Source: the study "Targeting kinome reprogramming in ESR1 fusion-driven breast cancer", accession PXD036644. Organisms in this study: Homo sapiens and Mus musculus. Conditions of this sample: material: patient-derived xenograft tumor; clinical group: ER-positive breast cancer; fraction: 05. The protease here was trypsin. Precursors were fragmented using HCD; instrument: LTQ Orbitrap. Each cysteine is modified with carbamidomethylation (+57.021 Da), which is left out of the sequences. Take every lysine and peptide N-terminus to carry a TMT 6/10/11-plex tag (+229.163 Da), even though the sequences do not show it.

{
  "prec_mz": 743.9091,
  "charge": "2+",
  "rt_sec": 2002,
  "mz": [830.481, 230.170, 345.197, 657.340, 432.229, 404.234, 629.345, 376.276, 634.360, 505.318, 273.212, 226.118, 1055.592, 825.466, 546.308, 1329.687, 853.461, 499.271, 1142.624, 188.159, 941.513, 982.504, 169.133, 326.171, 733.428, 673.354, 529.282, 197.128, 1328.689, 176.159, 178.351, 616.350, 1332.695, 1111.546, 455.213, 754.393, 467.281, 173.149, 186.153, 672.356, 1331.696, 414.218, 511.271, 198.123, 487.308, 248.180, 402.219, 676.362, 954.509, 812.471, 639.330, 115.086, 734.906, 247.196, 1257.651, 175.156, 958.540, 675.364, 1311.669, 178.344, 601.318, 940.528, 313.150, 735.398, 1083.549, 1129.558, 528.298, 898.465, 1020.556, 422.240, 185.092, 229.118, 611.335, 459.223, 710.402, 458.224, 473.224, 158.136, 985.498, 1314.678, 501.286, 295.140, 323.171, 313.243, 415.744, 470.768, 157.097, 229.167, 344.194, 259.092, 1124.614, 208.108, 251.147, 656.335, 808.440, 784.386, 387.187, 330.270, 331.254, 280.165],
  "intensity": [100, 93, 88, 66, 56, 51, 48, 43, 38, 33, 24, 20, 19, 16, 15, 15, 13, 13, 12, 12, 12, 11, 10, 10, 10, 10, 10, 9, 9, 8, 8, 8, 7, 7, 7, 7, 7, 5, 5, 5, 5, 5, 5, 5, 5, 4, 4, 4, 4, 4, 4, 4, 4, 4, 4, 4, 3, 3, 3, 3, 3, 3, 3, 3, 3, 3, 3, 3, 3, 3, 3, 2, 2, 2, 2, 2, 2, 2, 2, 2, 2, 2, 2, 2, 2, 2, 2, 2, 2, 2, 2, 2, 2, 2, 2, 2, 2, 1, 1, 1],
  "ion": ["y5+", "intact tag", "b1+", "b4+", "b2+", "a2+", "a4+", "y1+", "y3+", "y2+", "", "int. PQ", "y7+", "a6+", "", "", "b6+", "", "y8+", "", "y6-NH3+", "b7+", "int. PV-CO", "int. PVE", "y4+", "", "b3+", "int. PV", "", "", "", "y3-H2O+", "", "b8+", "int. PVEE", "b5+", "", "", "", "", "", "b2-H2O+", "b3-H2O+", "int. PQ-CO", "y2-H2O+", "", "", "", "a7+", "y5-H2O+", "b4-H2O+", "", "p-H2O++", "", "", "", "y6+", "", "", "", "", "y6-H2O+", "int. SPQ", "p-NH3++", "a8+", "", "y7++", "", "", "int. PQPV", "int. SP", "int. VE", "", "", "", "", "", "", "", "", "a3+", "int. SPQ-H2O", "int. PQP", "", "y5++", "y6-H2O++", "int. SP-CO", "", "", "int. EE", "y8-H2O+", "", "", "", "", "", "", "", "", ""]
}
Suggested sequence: DSPQPVEEK
Assignment confidence: secure
Mods: only the fixed ones; Chemical formula: C59[13C]8H109N13[15N]2O22; Calculated mass: 1485.8081 Da; Matched intensity: 79%; Cleavages seen: 8 of 8; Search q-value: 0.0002; Precursor neutral mass: 1485.804 Da; Residues whose order the peaks leave open: none